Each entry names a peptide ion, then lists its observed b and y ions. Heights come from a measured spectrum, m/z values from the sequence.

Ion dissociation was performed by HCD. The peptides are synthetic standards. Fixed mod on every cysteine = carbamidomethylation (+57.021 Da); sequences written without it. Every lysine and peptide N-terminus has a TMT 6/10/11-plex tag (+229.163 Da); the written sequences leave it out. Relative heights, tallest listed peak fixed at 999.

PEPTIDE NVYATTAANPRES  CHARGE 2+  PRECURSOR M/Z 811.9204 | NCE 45
344.21	999	b1+
391.19	20	y3+
443.28	509	b2+
488.25	260	y4+
602.29	40	y5+
606.34	340	b3+
673.33	40	y6+
677.38	200	b4+
744.36	60	y7+
778.43	120	b5+
845.41	60	y8+
879.48	80	b6+
946.46	40	y9+
950.51	50	b7+
1017.50	70	y10+
1021.55	40	b8+
1180.56	50	y11+
1279.63	20	y12+

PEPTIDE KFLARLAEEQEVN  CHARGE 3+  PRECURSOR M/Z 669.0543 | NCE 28
133.06	431	y1+
232.13	207	y2+
294.22	17	b1++
367.75	17	b2++
424.29	17	b3++
594.41	34	b6++
629.92	34	b7++
694.44	52	b8++
758.97	103	b9++
823.00	189	b10++
887.52	999	b11++
937.05	293	b12++

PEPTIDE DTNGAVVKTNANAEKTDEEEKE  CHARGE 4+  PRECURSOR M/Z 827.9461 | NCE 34
345.20	555	b1+
505.32	333	y2+
560.29	111	b3+
617.31	111	b4+
622.37	333	b8++
634.36	111	y3+
672.90	111	b9++
688.35	333	b5+
729.92	222	b10++
733.39	333	y8++
734.42	222	b15+++
763.40	222	y4+
765.44	111	b11++
768.10	111	b16+++
787.41	333	b6+
806.45	999	b17+++
808.43	222	y15+++
822.46	222	b12++
833.43	111	y10++
841.46	111	y16+++
849.46	111	b18+++
874.48	111	y17+++
886.48	222	b7+
890.45	222	y11++
892.45	555	y5+
922.50	111	b14++
935.49	111	b20+++
982.99	111	y13++
988.86	222	y21+++
1007.47	111	y6+
1033.52	222	y14++
1108.52	222	y7+

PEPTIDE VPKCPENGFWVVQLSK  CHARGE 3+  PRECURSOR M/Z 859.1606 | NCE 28
329.24	749	b1+
352.73	20	y4++
376.28	230	y1+
392.28	50	b3++
402.26	10	y5++
463.31	629	y2+
472.29	110	b4++
544.84	30	y7++
576.39	440	y3+
585.34	220	b6++
642.36	150	b7++
670.87	150	b8++
704.45	569	y4+
744.41	509	b9++
803.52	649	y5+
816.95	30	y12++
837.45	999	b10++
886.98	969	b11++
902.59	290	y6+
936.52	549	b12++
943.58	30	b4+
1000.55	310	b13++
1057.09	160	b14++
1088.67	140	y7+
1100.60	70	b15++
1124.12	430	y15++
1292.76	20	y9+
1406.80	30	y10+
1487.81	20	b9+

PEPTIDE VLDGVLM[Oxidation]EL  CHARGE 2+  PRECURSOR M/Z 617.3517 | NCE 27
132.10	30	y1+
261.14	60	y2+
329.24	30	b1+
408.18	290	y3+
442.32	40	b2+
521.26	100	y4+
557.35	80	b3+
614.37	80	b4+
713.44	819	b5+
826.52	999	b6+
973.56	410	b7+
1102.60	50	b8+

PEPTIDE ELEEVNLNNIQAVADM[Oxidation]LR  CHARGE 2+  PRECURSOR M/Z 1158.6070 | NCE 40
175.12	390	y1+
288.20	120	y2+
359.21	819	b1+
435.24	90	y3+
472.30	350	b2+
550.27	20	y4+
601.34	669	b3+
621.30	20	y5+
720.37	10	y6+
730.38	999	b4+
791.41	10	y7+
829.45	480	b5+
919.47	20	y8+
943.49	579	b6+
1056.58	230	b7+
1170.62	190	b8+
1260.64	10	y11+
1284.66	190	b9+
1397.75	90	b10+
1487.76	20	y13+
1525.81	40	b11+
1596.84	30	b12+
1695.91	20	b13+
1881.98	10	b15+

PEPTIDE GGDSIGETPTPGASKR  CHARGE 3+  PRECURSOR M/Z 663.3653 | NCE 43
175.12	350	y1+
266.69	30	y2++
287.19	100	b1+
310.21	30	y3++
344.21	80	b2+
345.73	30	y4++
422.76	609	y6++
459.24	999	b3+
473.29	60	y7++
521.81	290	y8++
532.38	30	y2+
546.27	819	b4+
572.34	180	y9++
619.41	30	y3+
636.86	20	y10++
659.36	350	b5+
665.37	50	y11++
690.45	40	y4+
716.38	470	b6+
721.91	20	y12++
747.47	80	y5+
765.43	60	y13++
844.52	420	y6+
845.42	400	b7+
907.49	60	b15++
945.57	60	y7+
946.47	140	b8+
1042.62	240	y8+
1143.67	40	y9+
1272.71	10	y10+
1329.73	40	y11+

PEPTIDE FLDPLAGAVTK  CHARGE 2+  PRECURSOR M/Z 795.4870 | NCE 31
376.28	90	y1+
377.24	160	b1+
477.32	100	y2+
490.32	120	b2+
576.39	70	y3+
605.35	979	b3+
647.43	50	y4+
704.45	180	y5+
775.49	90	y6+
815.49	40	b5+
886.52	70	b6+
943.55	40	b7+
985.62	999	y8+
1014.58	50	b8+
1100.65	130	y9+
1113.65	70	b9+
1213.74	80	y10+